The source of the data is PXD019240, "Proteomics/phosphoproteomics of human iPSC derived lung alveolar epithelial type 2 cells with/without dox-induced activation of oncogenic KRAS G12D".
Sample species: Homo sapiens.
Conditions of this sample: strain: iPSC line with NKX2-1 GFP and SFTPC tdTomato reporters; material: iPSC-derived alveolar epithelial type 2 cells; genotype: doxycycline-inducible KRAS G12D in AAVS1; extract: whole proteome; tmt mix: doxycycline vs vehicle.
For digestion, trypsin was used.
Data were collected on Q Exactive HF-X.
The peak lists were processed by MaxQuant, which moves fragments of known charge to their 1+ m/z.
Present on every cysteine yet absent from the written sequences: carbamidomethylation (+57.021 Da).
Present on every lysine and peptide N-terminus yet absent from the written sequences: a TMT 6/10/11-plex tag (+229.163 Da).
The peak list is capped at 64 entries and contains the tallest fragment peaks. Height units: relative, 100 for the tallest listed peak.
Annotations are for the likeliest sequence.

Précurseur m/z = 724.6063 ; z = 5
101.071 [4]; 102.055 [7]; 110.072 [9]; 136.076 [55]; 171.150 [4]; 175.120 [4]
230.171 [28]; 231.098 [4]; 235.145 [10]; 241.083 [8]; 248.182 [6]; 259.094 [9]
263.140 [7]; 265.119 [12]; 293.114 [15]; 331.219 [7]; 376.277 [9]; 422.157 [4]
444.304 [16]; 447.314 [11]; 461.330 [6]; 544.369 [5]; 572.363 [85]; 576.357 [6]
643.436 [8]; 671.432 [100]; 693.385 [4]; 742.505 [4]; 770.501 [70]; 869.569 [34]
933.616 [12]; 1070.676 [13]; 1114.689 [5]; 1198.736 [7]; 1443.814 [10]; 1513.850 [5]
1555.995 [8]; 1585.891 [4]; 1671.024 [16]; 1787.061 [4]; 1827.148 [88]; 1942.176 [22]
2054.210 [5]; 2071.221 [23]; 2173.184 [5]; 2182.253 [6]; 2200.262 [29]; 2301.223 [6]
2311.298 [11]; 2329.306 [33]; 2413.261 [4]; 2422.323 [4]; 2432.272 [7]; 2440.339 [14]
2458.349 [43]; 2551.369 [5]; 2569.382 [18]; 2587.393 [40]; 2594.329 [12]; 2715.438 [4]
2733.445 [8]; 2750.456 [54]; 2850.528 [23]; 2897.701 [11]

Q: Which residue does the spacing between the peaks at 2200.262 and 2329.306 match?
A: Spacing 129.044 -> glutamate (E), residue mass 129.043.

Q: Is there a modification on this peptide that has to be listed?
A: No modification to report.

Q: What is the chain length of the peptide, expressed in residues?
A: Its length is 23 residues.

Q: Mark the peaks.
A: b4+ = 671.432; y10+ = 1827.148; b3+ = 572.363; b5+ = 770.501; immonium Y = 136.076; y17+ = 2750.456; y15+ = 2458.349; y16+ = 2587.393; b6+ = 869.569; y14+ = 2329.306; y13+ = 2200.262; whole tag = 230.171; y12+ = 2071.221; y11+ = 1942.176; y16-H2O+ = 2569.382; b2+ = 444.304; internal-YE = 293.114; y15-H2O+ = 2440.339; y5+ = 1070.676; internal-YE-CO = 265.119; y4+ = 933.616; y14-H2O+ = 2311.298; y2+ = 447.314; internal-VY-CO = 235.145; y1+ = 376.277; immonium H = 110.072; internal-EE = 259.094; y17-NH3+ = 2733.445; y7+ = 1555.995; internal-EE-H2O = 241.083; a4+ = 643.436; immonium E = 102.055; y6+ = 1198.736; internal-VY = 263.140; b1+ = 331.219; y3+ = 576.357; y13-H2O+ = 2182.253; a3+ = 544.369; y12-NH3+ = 2054.210; immonium Q = 101.071; internal-YEE = 422.157; a5+ = 742.505; internal-EE-CO = 231.098

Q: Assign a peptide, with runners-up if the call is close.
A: TLQVVVYEEEEEDGTLKQHKEAK (99%)

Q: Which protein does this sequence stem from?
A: Sickle tail protein homolog (KIAA1217, Q5T5P2), residues 1599 to 1621.

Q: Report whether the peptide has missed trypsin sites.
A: 2 altogether: after K17 and K20.

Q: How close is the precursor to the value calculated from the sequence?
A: -0.3 ppm, based on a calculated m/z of 724.6066.